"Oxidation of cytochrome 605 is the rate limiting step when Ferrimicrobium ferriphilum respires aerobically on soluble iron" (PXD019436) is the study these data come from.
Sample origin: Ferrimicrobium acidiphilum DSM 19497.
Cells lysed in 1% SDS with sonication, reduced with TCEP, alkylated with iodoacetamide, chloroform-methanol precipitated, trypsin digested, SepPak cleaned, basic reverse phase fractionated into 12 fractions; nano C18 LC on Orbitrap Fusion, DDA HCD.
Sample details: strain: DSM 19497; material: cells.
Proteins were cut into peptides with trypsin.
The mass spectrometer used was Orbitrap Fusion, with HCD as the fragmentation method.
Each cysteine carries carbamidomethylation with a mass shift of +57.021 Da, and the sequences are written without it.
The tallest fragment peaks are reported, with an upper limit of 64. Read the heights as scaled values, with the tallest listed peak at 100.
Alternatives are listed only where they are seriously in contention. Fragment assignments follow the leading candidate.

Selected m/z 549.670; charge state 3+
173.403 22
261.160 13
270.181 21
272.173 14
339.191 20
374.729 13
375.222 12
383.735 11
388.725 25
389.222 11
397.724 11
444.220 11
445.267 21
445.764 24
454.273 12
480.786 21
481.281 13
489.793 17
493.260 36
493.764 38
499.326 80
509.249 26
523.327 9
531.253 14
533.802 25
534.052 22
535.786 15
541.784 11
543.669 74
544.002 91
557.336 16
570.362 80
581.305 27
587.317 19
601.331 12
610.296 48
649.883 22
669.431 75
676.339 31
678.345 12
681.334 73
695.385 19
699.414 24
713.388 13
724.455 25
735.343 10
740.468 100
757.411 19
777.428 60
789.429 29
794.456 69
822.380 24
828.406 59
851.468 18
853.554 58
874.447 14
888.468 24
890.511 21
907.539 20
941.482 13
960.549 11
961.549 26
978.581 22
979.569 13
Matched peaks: 499.326: y5; 570.362: y6; 669.431: y7; 740.468: y8; 853.554: y9; 724.455: y14++; 695.385: b6; 794.456: b7; 907.539: b8; 454.273: b8++; 978.581: b9; 489.793: b9++; 581.305: b5-NH3; 339.191: b6-H2O++; 777.428: b7-NH3; 388.725: b7-H2O++; 890.511: b8-NH3; 445.267: b8-H2O++; 445.764: b8-NH3++; 961.549: b9-NH3; 480.786: b9-H2O++; 481.281: b9-NH3++; 649.883: b13-H2O++; 543.669: precursor-H2O+++; 544.002: precursor-H2O+++ isotope
What it could be:
  QAIREPVLAVAPALAK (highly likely)
Molecular formula: C75H131N21O20
Cleavages seen: 7 of 15
Species: Ferrimicrobium acidiphilum
Order not shown by the fragments: Q1-A2, I3-P6, P12-K16
Another precursor seems to contribute: GVLFATGGYGR (2+, m/z 549.29): 270.181: b3; 509.249: y5; 610.296: y6; 681.334: y7; 828.406: y8; 941.482: y9